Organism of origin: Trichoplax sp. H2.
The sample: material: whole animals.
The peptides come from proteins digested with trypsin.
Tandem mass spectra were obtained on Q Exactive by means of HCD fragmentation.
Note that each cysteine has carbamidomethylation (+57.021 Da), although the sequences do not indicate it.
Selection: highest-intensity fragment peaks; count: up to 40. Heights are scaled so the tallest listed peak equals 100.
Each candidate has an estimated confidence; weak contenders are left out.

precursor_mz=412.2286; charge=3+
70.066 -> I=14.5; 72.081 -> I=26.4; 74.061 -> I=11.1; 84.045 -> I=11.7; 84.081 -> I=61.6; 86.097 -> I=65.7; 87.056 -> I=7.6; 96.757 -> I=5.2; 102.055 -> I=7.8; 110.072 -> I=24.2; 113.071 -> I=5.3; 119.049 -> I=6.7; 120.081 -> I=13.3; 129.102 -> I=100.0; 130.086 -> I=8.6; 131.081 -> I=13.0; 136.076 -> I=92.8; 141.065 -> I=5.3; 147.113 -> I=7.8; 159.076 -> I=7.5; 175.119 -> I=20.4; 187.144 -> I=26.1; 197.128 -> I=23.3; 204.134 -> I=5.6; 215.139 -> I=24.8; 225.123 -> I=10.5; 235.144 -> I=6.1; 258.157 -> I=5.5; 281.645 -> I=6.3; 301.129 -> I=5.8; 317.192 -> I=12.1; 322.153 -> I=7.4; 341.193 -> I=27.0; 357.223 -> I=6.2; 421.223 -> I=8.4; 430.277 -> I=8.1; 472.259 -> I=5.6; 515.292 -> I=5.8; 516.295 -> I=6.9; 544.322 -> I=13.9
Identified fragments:
72.081 → imm. V
84.081 → imm. K-NH3
86.097 → imm. L/I
87.056 → imm. N
110.072 → imm. H
136.076 → imm. Y
175.119 → y1
301.129 → int(YH)
317.192 → y3
341.193 → y6++
430.277 → y4
472.259 → y8++
544.322 → y5
Assignment: YKVYHNLAAR
Estimated confidence: confident
Runners-up: none in contention
Mods: none; Formula: C57H87N17O14; Intensity explained: 51%; Bond coverage: 6 of 9; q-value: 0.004; Measured neutral mass: 1233.664 Da